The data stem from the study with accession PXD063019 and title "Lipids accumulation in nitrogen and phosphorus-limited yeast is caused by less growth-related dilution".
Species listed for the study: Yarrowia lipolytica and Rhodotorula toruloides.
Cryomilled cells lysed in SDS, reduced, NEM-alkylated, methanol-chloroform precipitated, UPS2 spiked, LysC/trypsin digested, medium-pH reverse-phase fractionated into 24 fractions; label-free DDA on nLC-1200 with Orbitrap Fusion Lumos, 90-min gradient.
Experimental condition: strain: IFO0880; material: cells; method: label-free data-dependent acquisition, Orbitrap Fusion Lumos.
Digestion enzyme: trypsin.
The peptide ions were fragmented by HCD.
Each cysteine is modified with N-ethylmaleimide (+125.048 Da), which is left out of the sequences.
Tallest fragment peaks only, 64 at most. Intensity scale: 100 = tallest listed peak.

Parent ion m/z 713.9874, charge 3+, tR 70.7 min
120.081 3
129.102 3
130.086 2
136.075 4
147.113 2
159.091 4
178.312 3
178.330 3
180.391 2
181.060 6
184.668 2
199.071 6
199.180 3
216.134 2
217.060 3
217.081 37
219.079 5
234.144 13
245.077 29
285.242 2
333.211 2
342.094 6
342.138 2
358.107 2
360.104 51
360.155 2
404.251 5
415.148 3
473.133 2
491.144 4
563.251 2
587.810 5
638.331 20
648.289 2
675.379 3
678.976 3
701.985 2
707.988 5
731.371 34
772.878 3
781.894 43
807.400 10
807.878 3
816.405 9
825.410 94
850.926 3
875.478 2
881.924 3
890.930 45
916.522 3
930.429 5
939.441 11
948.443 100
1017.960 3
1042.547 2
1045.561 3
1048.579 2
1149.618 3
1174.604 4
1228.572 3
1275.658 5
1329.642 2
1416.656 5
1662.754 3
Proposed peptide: DEDMSTWTEEQLRDAVSK - very strong
Mods: none
Formula: C88H138N24O36S
Matched intensity: 85%
Cleavages seen: 14 of 17
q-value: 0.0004
Neutral mass: 2138.940 Da
Labelled peaks: y(1)-H2O at 129.102, y(1)-NH3 at 130.086, y(1) at 147.113, imm. W at 159.091, y(2)-H2O at 216.134, a(2) at 217.081, internal-MS at 219.079, y(2) at 234.144, b(2) at 245.077, y(3) at 333.211, b(3)-H2O at 342.094, b(3) at 360.104, y(4) at 404.251, b(4)-H2O at 473.133, b(4) at 491.144, y(10)++ at 587.810, y(11)++ at 638.331, y(6) at 675.379, parent-H2O+++ at 707.988, y(12)++ at 731.371, y(13)++ at 781.894, y(14)-H2O++ at 816.405, y(14)++ at 825.410, y(15)-H2O++ at 881.924, y(15)++ at 890.930, y(8) at 916.522, y(16)-H2O++ at 939.441, y(16)++ at 948.443, y(9) at 1045.561, y(10) at 1174.604, y(11) at 1275.658